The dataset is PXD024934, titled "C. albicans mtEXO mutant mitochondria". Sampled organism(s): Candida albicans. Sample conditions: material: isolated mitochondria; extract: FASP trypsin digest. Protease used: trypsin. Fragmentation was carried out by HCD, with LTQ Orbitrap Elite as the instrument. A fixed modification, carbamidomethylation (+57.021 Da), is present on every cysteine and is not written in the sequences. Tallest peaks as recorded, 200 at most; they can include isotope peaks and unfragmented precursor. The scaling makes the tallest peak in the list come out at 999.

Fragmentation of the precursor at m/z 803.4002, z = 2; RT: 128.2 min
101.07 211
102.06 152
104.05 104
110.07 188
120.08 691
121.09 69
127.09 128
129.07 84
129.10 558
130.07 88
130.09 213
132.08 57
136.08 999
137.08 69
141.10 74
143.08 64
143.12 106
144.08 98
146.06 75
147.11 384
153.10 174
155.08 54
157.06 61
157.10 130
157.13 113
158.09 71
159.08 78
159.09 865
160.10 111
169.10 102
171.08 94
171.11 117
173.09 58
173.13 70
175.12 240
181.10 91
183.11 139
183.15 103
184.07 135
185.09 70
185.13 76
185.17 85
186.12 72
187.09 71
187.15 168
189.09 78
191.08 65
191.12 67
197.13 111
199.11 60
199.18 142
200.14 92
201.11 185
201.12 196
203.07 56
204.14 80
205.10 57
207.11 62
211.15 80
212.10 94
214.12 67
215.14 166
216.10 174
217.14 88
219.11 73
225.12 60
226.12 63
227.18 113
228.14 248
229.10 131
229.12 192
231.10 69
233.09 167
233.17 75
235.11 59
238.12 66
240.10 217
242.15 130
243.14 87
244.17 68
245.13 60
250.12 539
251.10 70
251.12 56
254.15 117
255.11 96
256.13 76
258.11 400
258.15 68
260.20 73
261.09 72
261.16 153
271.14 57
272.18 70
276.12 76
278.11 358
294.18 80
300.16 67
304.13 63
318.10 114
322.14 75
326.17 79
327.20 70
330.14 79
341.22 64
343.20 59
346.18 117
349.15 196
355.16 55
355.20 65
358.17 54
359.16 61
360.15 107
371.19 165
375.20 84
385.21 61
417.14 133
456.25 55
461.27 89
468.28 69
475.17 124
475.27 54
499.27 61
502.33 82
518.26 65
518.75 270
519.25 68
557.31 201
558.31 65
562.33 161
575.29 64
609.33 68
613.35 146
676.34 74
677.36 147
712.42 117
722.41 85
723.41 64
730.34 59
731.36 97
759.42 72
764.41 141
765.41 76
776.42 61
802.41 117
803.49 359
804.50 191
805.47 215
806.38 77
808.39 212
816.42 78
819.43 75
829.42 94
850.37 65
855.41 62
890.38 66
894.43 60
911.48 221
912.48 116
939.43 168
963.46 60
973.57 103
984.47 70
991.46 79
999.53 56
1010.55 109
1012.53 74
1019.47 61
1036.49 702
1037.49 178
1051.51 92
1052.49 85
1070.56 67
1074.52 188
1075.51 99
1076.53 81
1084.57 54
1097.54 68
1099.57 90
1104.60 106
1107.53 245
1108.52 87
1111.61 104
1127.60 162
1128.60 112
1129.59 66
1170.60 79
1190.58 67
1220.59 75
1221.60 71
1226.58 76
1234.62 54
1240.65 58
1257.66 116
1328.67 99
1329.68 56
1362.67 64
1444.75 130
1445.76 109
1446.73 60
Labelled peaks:
136.08  Imm-Y
120.08  Imm-F
129.10  y1-18
250.12  a2
147.11  y1
278.11  b2
130.09  y1-17
349.15  b3
102.06  Imm-E
613.35  y5-18
1257.66  y11
1328.67  y12
1099.57  y9
502.33  y4
1170.60  y10
322.14  internal YAS
1012.53  y8
260.20  y2
261.09  b2-17
137.08  Imm-Y isotope
121.09  Imm-F isotope
304.13  internal YAS-18
251.12  a2 isotope
1329.68  y12 isotope
Peptide candidates:
1) NYASASYFAEELLK [90%]
Mods: none | Elemental formula: C74H108N16O24 | Theoretical neutral mass: 1604.7722 Da | Precursor error: +8.5 ppm | Matched intensity: 21% | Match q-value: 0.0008 | Measured neutral mass: 1604.786 Da